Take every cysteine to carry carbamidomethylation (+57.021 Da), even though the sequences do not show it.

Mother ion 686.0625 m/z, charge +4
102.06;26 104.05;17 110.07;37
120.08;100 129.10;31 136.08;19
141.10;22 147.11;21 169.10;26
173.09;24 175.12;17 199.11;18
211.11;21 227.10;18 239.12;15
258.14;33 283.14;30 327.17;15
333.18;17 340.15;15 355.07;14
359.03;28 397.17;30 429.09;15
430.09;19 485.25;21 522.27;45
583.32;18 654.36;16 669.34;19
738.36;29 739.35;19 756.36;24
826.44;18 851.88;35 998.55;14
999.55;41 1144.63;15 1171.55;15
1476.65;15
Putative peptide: HTSPVFSPAN(+0.98)PESSMEDCLAHLGEK, 45% / HTSPVFSPANPESSMEDCLAHLGEK with an M+1 precursor, 45%
Protein's organism: Homo sapiens | Observed mass: 2740.221 Da
Identified fragments (first sequence): 102.06 [Imm-E], 104.05 [Imm-M], 110.07 [Imm-H], 120.08 [Imm-F], 129.10 [y1-H2O], 141.10 [internal PA-CO], 147.11 [y1], 169.10 [internal PA], 199.11 [internal PE-CO], 227.10 [internal PE], 239.12 [b2], 258.14 [y2-H2O], 333.18 [y3], 522.27 [b5], 583.32 [y5], 654.36 [y6], 669.34 [b6], 738.36 [b7-H2O], 756.36 [b7], 851.88 [y15²⁺], 1171.55 [y10], 1476.65 [y13]

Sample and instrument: organism=Homo sapiens. Sample conditions: material: liver tissue; method: LC-MS/MS, Q Exactive HF. Digest: trypsin. Peptide fragmentation: HCD.